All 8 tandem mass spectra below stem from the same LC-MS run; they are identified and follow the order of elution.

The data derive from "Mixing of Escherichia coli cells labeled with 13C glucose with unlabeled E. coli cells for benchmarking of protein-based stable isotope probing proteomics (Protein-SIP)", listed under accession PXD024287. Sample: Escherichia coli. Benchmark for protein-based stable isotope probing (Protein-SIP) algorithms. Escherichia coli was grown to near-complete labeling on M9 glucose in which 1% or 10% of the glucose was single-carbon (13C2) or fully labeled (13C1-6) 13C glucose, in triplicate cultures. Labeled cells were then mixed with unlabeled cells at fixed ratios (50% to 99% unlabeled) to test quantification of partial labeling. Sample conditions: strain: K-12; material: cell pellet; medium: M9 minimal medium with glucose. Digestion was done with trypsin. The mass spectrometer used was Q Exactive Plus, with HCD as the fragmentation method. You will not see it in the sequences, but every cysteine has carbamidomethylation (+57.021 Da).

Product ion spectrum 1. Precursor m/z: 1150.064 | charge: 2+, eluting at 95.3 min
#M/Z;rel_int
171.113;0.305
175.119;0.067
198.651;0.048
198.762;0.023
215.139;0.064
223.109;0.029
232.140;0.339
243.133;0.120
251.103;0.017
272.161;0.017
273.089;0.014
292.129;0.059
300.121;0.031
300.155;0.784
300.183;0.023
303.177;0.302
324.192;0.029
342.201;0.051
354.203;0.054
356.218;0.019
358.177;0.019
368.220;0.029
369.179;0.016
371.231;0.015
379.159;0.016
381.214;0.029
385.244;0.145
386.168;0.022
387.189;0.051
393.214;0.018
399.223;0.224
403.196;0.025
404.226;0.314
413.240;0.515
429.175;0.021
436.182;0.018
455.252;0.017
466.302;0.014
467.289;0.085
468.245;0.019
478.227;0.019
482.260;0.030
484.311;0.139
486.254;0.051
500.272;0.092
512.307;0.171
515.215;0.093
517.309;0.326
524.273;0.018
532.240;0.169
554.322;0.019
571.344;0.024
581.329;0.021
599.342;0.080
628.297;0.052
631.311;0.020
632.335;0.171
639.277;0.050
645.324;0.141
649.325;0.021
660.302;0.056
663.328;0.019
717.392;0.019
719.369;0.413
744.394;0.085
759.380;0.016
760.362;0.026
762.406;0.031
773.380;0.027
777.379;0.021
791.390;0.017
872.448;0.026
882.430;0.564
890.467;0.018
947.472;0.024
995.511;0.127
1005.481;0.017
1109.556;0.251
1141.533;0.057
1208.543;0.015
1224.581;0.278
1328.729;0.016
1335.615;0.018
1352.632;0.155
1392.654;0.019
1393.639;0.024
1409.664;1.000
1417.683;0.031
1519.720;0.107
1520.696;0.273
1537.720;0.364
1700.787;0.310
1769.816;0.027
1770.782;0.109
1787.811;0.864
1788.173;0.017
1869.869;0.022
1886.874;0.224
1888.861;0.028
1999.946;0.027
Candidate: GIEIVSYQGQDNIYSDLTAGR
Reliability: confident, 99%
Peak assignments: 171.113 b2; 175.119 y1; 215.139 int(LT); 223.109 int(SY-CO); 232.140 y2; 243.133 int(IE); 251.103 int(SY); 272.161 a3; 292.129 int(YQ); 300.155 b3; 303.177 y3; 324.192 int(EIV-H2O); 342.201 int(EIV); 356.218 int(IEI); 379.159 int(SYQ); 385.244 a4; 404.226 y4; 413.240 b4; 429.175 int(QGQD); 436.182 int(SYQG); 478.227 int(VSYQ); 484.311 a5; 512.307 b5; 517.309 y5; 571.344 a6; 581.329 b6-H2O; 599.342 b6; 632.335 y6; 719.369 y7; 744.394 b7-H2O; 760.362 y14-H2O++; 762.406 b7; 872.448 b8-H2O; 882.430 y8; 890.467 b8; 947.472 b9; 995.511 y9; 1109.556 y10; 1224.581 y11; 1335.615 y12-NH3; 1352.632 y12; 1392.654 y13-NH3; 1409.664 y13; 1417.683 b13; 1519.720 y14-H2O; 1520.696 y14-NH3; 1537.720 y14; 1700.787 y15; 1769.816 y16-H2O; 1770.782 y16-NH3; 1787.811 y16; 1869.869 y17-NH3; 1886.874 y17; 1999.946 y18

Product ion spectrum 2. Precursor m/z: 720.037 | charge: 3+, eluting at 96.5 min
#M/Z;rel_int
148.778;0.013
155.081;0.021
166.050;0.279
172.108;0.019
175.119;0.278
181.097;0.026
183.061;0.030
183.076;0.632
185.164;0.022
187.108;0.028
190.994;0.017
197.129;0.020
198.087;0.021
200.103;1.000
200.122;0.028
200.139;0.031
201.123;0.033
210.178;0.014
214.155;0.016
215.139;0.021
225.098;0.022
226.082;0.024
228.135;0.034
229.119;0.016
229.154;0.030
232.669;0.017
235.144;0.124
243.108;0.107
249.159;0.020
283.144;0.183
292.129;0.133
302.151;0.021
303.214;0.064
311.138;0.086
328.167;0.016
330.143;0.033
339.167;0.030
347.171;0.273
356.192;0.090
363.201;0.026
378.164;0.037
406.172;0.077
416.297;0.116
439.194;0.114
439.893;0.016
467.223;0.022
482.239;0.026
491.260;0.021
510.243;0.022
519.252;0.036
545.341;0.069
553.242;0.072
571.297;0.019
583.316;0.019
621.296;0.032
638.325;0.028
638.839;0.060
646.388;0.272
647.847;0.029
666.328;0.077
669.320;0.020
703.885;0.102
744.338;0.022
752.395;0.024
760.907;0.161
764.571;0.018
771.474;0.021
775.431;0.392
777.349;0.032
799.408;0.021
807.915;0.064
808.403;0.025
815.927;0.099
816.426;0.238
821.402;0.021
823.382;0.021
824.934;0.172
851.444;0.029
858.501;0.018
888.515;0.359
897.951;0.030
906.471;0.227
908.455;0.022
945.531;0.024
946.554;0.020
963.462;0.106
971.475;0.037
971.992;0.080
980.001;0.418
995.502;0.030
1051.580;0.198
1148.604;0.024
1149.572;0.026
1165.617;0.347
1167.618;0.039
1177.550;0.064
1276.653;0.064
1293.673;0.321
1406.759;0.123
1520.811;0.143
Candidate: AQFYQNLQNYLETELKR
Reliability: confident, 99%
Peak assignments: 172.108 a2; 175.119 y1; 183.076 b2-NH3; 200.103 b2; 200.139 y3-NH3++; 228.135 int(NL); 243.108 int(QN); 283.144 int(FY-CO); 292.129 int(YQ); 303.214 y2; 311.138 int(FY); 330.143 b3-NH3; 347.171 b3; 356.192 int(QNL); 406.172 int(YQN); 416.297 y3; 439.194 int(QFY); 545.341 y4; 553.242 int(FYQN); 583.316 y9++; 646.388 y5; 703.885 y11++; 752.395 y12-NH3++; 760.907 y12++; 775.431 y6; 815.927 y13-H2O++; 816.426 y13-NH3++; 824.934 y13++; 888.515 y7; 897.951 y14-NH3++; 906.471 y14++; 980.001 y15++; 1051.580 y8; 1148.604 y9-NH3; 1165.617 y9; 1276.653 y10-NH3; 1293.673 y10; 1406.759 y11; 1520.811 y12

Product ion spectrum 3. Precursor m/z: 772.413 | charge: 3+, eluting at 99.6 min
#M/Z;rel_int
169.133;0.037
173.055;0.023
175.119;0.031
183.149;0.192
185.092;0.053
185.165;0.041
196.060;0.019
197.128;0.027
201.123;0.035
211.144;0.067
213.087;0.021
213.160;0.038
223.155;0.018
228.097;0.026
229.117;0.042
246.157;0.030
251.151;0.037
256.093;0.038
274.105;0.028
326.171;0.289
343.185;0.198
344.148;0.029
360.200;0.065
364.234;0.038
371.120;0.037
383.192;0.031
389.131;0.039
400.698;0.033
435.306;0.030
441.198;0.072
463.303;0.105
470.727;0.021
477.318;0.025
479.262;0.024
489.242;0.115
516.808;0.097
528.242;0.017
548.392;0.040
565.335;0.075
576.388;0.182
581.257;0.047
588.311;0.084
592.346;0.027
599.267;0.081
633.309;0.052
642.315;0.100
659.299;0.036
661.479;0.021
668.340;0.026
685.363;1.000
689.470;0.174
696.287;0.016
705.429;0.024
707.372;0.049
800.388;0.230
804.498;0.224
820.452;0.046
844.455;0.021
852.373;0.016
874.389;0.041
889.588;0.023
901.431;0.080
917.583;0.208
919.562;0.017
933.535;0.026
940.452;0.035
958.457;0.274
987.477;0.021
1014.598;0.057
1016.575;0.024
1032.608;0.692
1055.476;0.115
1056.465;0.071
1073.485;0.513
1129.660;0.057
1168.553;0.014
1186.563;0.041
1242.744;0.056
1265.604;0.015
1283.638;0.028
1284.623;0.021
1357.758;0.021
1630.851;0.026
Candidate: VLLHLIDIDPIDGTDPVENAR
Reliability: confident, 99%
Peak assignments: 169.133 int(PV-CO); 173.055 int(DG); 175.119 y1; 183.149 int(PI-CO); 185.092 int(DP-CO); 185.165 a2; 197.128 int(PV); 201.123 int(ID-CO); 211.144 int(PI); 213.087 int(DP); 213.160 b2; 223.155 int(LH-CO); 229.117 int(ID); 246.157 y2; 251.151 int(LH); 256.093 int(DGT-H2O); 274.105 int(DGT); 326.171 int(IDP); 343.185 y6++; 344.148 int(DID); 360.200 y3; 364.234 int(LLH); 383.192 int(PIDG); 389.131 int(DGTD); 400.698 y7++; 435.306 a4; 441.198 int(DIDP); 463.303 b4; 470.727 y9-H2O++; 477.318 int(LLHL); 479.262 int(HLID); 489.242 y4; 516.808 b9++; 528.242 y10-H2O++; 548.392 a5; 565.335 b10++; 576.388 b5; 588.311 y5; 599.267 int(PIDGTD); 633.309 y12-H2O++; 642.315 y12++; 661.479 a6; 668.340 y6-NH3; 685.363 y6; 689.470 b6; 800.388 y7; 804.498 b7; 889.588 a8; 901.431 y8; 917.583 b8; 940.452 y9-H2O; 958.457 y9; 1014.598 b9-H2O; 1032.608 b9; 1055.476 y10-H2O; 1056.465 y10-NH3; 1073.485 y10; 1129.660 b10; 1168.553 y11-H2O; 1186.563 y11; 1242.744 b11; 1265.604 y12-H2O

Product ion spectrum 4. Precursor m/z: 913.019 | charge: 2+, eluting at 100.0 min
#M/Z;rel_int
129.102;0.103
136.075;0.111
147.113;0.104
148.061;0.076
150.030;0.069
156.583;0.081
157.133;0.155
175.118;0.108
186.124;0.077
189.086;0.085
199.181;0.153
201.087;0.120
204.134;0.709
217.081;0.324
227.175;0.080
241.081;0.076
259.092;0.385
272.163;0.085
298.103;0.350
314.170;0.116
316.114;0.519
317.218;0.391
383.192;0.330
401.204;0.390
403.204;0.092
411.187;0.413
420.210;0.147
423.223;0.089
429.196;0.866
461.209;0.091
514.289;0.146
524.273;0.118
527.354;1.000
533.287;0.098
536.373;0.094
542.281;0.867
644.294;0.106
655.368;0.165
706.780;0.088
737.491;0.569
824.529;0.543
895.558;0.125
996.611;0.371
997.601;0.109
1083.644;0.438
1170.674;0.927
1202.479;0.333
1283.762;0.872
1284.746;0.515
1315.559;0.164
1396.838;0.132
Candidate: EADIIISSTASPLPIIGK
Reliability: confident, 99%
Peak assignments: 129.102 y1-H2O; 147.113 y1; 186.124 y2-H2O; 189.086 int(ST); 199.181 int(II-CO); 201.087 b2; 204.134 y2; 227.175 int(II); 298.103 b3-H2O; 316.114 b3; 317.218 y3; 401.204 a4; 411.187 b4-H2O; 429.196 b4; 514.289 a5; 524.273 b5-H2O; 527.354 y5; 542.281 b5; 655.368 b6; 737.491 y7; 824.529 y8; 895.558 y9; 996.611 y10; 1083.644 y11; 1170.674 y12; 1283.762 y13; 1396.838 y14

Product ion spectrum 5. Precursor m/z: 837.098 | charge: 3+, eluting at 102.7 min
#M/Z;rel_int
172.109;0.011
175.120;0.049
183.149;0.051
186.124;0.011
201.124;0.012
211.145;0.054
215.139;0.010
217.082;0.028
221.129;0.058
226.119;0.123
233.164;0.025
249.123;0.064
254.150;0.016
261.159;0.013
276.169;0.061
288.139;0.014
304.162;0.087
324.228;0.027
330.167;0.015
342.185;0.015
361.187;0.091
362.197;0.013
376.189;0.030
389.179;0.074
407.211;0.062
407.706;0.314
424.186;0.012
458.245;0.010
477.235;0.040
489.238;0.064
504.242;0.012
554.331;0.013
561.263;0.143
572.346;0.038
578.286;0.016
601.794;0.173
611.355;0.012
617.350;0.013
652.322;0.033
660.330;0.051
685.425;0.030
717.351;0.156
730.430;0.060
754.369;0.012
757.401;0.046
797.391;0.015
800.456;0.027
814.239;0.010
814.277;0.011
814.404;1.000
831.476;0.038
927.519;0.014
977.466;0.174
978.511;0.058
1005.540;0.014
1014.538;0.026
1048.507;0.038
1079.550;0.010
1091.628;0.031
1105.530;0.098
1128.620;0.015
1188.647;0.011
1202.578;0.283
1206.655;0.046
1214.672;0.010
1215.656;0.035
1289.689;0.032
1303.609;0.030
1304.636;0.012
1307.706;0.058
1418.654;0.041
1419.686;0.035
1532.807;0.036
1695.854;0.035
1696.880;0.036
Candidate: FKMPIITFIDTPGAYPGVGAEER
Reliability: confident, 99%
Peak assignments: 175.120 y1; 183.149 int(PI-CO); 211.145 int(PI); 215.139 int(IT); 217.082 int(DT); 221.129 int(TF-CO); 226.119 int(PGA); 233.164 int(FI-CO); 249.123 int(TF); 254.150 int(PGV); 261.159 int(FI); 276.169 b2; 304.162 y2; 324.228 int(PII); 330.167 int(IDT); 342.185 int(MPI); 376.189 int(FID); 389.179 int(PGAY); 407.211 b3; 407.706 y8++; 477.235 int(TFID); 489.238 y9++; 504.242 y4; 561.263 y5; 572.346 int(PIITF); 601.794 y12++; 617.350 b5; 652.322 y13++; 660.330 y6; 685.425 int(PIITFI); 717.351 y7; 730.430 b6; 814.404 y8; 831.476 b7; 977.466 y9; 1048.507 y10; 1091.628 b9; 1105.530 y11; 1188.647 b10-H2O; 1202.578 y12; 1206.655 b10; 1289.689 b11-H2O; 1307.706 b11; 1418.654 y14; 1532.807 b14

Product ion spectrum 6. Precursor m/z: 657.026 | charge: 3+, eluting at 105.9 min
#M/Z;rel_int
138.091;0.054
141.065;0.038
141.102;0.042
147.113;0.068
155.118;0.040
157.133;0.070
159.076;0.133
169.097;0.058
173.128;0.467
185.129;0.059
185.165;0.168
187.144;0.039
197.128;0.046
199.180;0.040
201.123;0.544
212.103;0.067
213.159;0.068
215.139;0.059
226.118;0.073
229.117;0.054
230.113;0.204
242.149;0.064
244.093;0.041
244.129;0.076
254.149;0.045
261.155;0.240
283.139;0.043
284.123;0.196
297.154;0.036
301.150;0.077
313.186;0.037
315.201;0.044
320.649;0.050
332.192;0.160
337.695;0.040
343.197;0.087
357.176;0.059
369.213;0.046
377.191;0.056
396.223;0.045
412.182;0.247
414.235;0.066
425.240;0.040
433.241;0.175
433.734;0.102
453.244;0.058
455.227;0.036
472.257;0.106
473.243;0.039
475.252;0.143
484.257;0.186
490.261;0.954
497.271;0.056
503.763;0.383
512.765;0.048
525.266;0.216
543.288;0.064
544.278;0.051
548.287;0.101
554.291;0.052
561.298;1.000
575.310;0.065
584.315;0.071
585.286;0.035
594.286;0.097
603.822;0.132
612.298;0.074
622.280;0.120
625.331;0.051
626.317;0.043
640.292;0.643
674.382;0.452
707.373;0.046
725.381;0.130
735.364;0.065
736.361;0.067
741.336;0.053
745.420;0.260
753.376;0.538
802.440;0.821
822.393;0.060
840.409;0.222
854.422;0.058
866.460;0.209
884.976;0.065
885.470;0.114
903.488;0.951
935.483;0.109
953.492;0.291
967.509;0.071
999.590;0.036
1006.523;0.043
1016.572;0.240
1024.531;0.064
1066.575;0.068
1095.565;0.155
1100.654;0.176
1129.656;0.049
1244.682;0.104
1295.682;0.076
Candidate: VTPADQIDIITGALAGTANK
Reliability: confident, 98%
Peak assignments: 141.065 int(TG-H2O); 141.102 int(PA-CO); 147.113 y1; 157.133 int(AL-CO); 159.076 int(TG); 169.097 int(PA); 173.128 a2; 185.129 int(AL); 187.144 int(IT-CO); 197.128 int(IT-H2O); 201.123 b2; 212.103 int(TGA-H2O); 215.139 int(IT); 229.117 int(ID); 230.113 int(TGA); 242.149 int(QI); 244.093 int(DQ); 244.129 y2-NH3; 261.155 y2; 284.123 int(PAD); 301.150 int(AGTA); 313.186 int(GALA); 332.192 y3; 337.695 y7++; 343.197 int(ITGA); 357.176 int(DQI); 369.213 b4; 412.182 int(PADQ); 433.241 y4; 490.261 y5; 525.266 int(PADQI); 543.288 y6-H2O; 561.298 y6; 594.286 b6-H2O; 612.298 b6; 640.292 int(PADQID); 674.382 y7; 707.373 b7-H2O; 725.381 b7; 745.420 y8; 802.440 y9; 822.393 b8-H2O; 840.409 b8; 884.976 y18++; 885.470 y10-H2O; 903.488 y10; 953.492 b9; 1016.572 y11; 1066.575 b10; 1129.656 y12; 1244.682 y13; 1295.682 b13

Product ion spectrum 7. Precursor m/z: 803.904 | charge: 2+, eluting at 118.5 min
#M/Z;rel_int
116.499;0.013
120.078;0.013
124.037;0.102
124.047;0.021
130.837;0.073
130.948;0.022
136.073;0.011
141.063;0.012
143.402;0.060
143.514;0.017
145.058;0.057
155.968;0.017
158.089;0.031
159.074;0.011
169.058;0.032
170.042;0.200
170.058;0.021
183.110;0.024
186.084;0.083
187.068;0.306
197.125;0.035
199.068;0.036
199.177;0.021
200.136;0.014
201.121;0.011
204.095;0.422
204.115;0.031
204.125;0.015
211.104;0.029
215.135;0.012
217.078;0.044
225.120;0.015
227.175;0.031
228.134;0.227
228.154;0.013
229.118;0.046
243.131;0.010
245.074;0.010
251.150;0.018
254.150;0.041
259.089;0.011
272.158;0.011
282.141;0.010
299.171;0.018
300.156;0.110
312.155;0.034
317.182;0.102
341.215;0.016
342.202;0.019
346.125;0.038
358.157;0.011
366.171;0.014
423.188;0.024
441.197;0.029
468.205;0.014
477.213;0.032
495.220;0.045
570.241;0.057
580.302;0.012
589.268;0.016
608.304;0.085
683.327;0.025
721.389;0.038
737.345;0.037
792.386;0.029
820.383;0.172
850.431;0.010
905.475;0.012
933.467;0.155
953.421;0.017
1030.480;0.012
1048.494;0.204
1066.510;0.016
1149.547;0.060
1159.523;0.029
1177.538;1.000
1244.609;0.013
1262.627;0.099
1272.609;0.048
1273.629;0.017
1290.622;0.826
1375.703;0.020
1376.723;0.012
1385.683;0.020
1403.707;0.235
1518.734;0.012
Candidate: [-17.0265]-QISEELHLDEILNA
Reliability: confident, 99%
Peak assignments: 187.068 y2-NH3; 197.125 a2; 204.095 y2; 227.175 int(IL); 228.134 int(LN); 229.118 int(LD); 251.150 int(LH); 299.171 y3-H2O; 300.156 y3-NH3; 312.155 b3; 317.182 y3; 346.125 int(SEE); 423.188 b4-H2O; 441.197 b4; 495.220 int(HLDE); 570.241 b5; 589.268 b10++; 683.327 b6; 792.386 a7; 820.383 b7; 905.475 a8; 933.467 b8; 1030.480 b9-H2O; 1048.494 b9; 1149.547 a10; 1159.523 b10-H2O; 1177.538 b10; 1262.627 a11; 1272.609 b11-H2O; 1290.622 b11; 1375.703 a12; 1385.683 b12-H2O; 1403.707 b12

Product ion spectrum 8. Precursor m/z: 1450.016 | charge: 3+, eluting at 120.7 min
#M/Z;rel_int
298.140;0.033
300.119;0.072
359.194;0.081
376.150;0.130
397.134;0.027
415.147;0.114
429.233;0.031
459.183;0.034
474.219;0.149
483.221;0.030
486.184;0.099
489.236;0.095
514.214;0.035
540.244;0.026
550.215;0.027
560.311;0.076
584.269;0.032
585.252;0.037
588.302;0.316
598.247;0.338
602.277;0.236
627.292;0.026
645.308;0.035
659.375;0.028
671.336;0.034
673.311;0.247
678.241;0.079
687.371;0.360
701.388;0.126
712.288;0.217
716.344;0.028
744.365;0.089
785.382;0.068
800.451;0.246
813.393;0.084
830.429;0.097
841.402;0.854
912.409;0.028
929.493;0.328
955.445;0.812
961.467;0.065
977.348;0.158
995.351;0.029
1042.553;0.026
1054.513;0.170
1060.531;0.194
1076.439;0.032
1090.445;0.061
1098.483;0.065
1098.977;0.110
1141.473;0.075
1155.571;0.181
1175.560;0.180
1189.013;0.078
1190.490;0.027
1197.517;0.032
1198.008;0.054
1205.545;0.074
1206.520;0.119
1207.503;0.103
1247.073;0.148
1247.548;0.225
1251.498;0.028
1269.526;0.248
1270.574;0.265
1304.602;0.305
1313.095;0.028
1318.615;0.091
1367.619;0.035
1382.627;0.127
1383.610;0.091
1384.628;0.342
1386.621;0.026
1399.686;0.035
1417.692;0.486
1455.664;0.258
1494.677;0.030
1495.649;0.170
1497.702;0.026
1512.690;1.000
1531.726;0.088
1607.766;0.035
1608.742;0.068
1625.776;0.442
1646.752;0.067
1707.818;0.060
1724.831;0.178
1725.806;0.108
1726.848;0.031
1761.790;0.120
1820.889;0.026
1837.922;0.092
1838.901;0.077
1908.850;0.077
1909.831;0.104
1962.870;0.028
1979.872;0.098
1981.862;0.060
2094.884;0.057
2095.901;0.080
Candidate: VPYDIVLEMDEINDDFADTDTVLVIGANDTVNPAAQDDPK
Reliability: confident, 98%
Peak assignments: 359.194 y3; 376.150 int(PYD); 429.233 int(DTVL); 474.219 y4; 483.221 int(PAAQD); 489.236 int(PYDI); 584.269 y5-H2O; 585.252 y5-NH3; 588.302 b5; 598.247 int(PAAQDD); 602.277 y5; 627.292 y12-NH3++; 659.375 a6; 673.311 y6; 687.371 b6; 701.388 int(PYDIVL); 800.451 b7; 813.393 y16++; 841.402 y8; 929.493 b8; 955.445 y9; 1054.513 y10; 1060.531 b9; 1155.571 y11; 1175.560 b10; 1270.574 y12; 1304.602 b11; 1367.619 y13-NH3; 1384.628 y13; 1399.686 b12-H2O; 1417.692 b12; 1455.664 y14; 1494.677 y15-H2O; 1495.649 y15-NH3; 1512.690 y15; 1531.726 b13; 1607.766 y16-H2O; 1608.742 y16-NH3; 1625.776 y16; 1646.752 b14; 1707.818 y17-NH3; 1724.831 y17; 1761.790 b15; 1820.889 y18-NH3; 1837.922 y18; 1908.850 b16; 1962.870 b17-NH3; 1979.872 b17; 2094.884 b18; 2095.901 b18 M+1